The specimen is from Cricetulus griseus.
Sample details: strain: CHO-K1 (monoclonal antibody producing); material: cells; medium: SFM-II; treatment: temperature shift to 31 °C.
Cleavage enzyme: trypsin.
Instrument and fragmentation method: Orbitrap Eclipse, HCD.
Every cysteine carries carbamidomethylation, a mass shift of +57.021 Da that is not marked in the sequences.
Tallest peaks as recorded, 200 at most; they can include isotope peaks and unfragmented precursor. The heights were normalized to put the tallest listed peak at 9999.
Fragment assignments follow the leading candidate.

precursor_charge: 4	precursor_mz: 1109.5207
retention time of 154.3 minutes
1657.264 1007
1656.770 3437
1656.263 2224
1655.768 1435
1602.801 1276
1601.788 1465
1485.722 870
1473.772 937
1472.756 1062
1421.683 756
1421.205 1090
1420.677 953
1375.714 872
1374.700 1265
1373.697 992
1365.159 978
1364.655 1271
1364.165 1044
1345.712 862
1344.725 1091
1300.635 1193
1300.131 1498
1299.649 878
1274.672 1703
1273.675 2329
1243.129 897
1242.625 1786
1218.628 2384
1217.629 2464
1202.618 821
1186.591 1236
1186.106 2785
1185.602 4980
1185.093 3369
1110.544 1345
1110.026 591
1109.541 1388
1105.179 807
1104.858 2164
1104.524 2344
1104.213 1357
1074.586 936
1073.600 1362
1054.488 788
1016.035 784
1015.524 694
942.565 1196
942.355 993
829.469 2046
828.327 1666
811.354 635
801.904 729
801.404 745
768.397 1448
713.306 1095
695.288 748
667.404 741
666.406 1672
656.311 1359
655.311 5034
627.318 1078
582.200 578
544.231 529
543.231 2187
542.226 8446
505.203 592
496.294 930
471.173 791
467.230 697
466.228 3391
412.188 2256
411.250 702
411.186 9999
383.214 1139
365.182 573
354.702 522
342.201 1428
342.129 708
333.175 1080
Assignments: {"342.129": "int(EPD)", "342.201": "int(ILD)", "383.214": "y3", "411.186": "b4", "412.188": "b4 isotope", "471.173": "int(EPDE)", "496.294": "y4", "542.226": "b5", "543.231": "b5 isotope", "544.231": "b5 2nd isotope", "627.318": "a6", "655.311": "b6", "656.311": "b6 isotope", "666.406": "y6", "667.404": "y6 isotope", "768.397": "b7", "801.404": "y14 2+", "801.904": "y14 2+ isotope", "829.469": "y7", "942.565": "y8", "1015.524": "y18 2+", "1073.600": "y9", "1185.093": "y21 2+", "1185.602": "y21 2+ isotope", "1186.106": "y21 2+ 2nd isotope", "1202.618": "y10", "1273.675": "y11", "1274.672": "y11 isotope", "1299.649": "y23 2+", "1344.725": "y12", "1364.165": "y24 2+", "1420.677": "y25 2+", "1472.756": "y13", "1473.772": "y13 isotope", "1601.788": "y14", "1602.801": "y14 isotope", "1655.768": "y29 2+", "1656.263": "y29 2+ isotope", "1656.770": "y29 2+ 2nd isotope", "1657.264": "y29 2+ 3rd isotope"}
Proposed peptides: {"(pyro)-QALDMILDLEPDEELEDNPNQSDLIEQAAEMLYGLIHAR": 0.99}
Modifications: cyclisation to pyroglutamate on the N-terminus; Precursor mass error: -7.8 ppm; Precursor neutral mass: 4434.054 Da; Order taken from the database: Q1-D4, D8-E10, P11-E14, D17-N18, P19-Q21, S22-I25, G34-L35, H37-R39